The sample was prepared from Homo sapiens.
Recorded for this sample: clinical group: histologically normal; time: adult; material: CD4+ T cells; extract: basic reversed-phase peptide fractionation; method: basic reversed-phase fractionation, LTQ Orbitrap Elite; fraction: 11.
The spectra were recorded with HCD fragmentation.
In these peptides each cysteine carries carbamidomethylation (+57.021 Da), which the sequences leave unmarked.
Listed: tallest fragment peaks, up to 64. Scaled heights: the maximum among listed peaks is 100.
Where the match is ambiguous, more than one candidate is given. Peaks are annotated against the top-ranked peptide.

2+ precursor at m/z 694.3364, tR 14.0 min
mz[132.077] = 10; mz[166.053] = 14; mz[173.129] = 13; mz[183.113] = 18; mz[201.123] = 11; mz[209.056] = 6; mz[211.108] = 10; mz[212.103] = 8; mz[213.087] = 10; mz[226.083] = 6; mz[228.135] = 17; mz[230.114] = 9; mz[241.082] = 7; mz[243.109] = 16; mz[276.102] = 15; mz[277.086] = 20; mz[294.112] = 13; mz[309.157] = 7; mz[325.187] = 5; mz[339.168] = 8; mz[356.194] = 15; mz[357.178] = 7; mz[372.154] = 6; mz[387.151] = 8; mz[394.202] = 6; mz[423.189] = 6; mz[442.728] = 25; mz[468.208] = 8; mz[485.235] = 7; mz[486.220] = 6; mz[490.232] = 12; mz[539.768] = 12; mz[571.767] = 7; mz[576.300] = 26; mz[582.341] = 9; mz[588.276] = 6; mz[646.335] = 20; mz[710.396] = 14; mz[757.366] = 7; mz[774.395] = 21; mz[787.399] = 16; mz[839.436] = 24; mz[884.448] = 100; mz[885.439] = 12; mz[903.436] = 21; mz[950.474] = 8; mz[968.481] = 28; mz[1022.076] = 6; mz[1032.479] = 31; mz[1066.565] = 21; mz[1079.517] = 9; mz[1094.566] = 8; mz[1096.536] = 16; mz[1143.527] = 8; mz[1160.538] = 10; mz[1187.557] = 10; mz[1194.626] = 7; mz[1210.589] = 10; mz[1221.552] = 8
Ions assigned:
ion	m/z
y1	166.05
b2-NH3	211.11
b2	228.14
y2-CH4SO	230.11
y2-H2O	276.10
y2-NH3	277.09
y2	294.11
int(PVQ)	325.19
b3-NH3	339.17
b3	356.19
int(NQE)	372.15
int(QEE)	387.15
b4-NH3	468.21
b4	485.24
y4	490.23
y9-H2O^2+	571.77
y5	646.34
y6-CH4SO	710.40
y6-NH3	757.37
y6	774.40
y7-CH4SO	839.44
y7	903.44
y8-CH4SO	968.48
y8	1032.48
a9	1066.57
b9	1094.57
y9-CH4SO	1096.54
y9	1160.54
y10-CH4SO	1210.59
Best hit: INQEEQRPVQM(ox) (very strong, 99%)
Mods: oxidation on M11; Chemical formula: C56H94N18O21S; Cleavages seen: 8 of 10; Protein: Serpin B9 (SERPINB9, P50453); Protein's organism: Homo sapiens; Measured neutral mass: 1386.658 Da; Stretches of unproven order: I1-N2, P8-V9